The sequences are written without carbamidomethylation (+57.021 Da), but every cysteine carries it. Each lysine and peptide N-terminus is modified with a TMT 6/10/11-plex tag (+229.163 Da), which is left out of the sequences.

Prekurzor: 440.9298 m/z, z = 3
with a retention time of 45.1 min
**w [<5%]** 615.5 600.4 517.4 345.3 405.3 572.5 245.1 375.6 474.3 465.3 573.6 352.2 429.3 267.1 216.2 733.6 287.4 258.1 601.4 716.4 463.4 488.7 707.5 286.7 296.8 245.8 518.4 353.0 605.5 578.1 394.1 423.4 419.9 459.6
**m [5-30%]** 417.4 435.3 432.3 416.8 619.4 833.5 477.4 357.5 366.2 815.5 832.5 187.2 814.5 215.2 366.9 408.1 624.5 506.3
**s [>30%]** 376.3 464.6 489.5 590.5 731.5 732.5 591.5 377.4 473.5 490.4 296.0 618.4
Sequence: DLDASTLK
Match confidence: 0.98
Modifications: only the fixed ones
Calculated mass: 1319.7702 Da
Precursor mass error: -2.0 ppm
Explained intensity: 47%
Bond coverage: 5 of 7
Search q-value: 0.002
Protein match: E3 ubiquitin ligase TRIM40 (Trim40, Q3UWA4)
Location: 210-217
Annotated peaks:
| m/z | ion |
|---|---|
| 296.0 | y3++ |
| 345.3 | b1+ |
| 357.5 | b5-H2O++ |
| 376.3 | y1+ |
| 416.8 | b6++ |
| 432.3 | y6++ |
| 435.3 | parent-H2O+++ |
| 473.5 | b7++ |
| 489.5 | y2+ |
| 572.5 | y3-H2O+ |
| 590.5 | y3+ |
| 731.5 | b5+ |
| 814.5 | b6-H2O+ |
| 832.5 | b6+ |

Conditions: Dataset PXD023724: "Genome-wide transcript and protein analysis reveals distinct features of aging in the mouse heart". Material from Mus musculus was analysed. The sample was digested using trypsin. Mass spectrometer: Orbitrap Fusion. Fragmentation method: CID. Fragment tolerance: 0.5 m/z.